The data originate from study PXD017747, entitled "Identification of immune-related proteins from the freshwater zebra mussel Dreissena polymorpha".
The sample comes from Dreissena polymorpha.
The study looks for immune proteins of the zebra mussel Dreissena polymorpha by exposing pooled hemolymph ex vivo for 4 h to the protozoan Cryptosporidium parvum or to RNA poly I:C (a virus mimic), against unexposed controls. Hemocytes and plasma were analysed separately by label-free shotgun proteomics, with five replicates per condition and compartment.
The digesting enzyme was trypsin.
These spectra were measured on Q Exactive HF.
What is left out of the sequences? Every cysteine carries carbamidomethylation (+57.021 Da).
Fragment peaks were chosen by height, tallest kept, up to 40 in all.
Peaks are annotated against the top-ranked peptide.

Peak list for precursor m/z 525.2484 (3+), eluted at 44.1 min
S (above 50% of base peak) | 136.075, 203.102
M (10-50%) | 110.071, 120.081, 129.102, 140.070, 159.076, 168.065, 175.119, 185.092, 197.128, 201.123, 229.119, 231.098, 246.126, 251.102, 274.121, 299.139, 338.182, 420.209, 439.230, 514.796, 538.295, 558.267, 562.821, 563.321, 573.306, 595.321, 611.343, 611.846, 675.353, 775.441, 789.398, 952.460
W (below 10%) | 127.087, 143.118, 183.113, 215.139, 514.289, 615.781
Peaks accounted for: y1 at 175.12 | y2 at 338.18 | y3 at 439.23 | y4 at 538.30 | y5 at 675.35 | y6 at 789.40 | y7 at 952.46 | y8^2+ at 558.27 | y9^2+ at 615.78 | b2 at 231.10 | a2 at 203.10 | int(VT-H2O) at 183.11 | int(VT) at 201.12 | int(LD) at 229.12 | imm H at 110.07 | imm Y at 136.08
Peptide call: TELDYYNHVTYR
Probability: 0.99
Also possible: none in contention
Modifications: none
Elemental formula: C71H100N18O23
Precursor error: +1.6 ppm
Matched intensity: 55%
Bond coverage: 10 of 11
Protein: Uncharacterized protein (DPMN_109177, A0A9D4QLQ9)
Species: Dreissena polymorpha
Precursor neutral mass: 1572.723 Da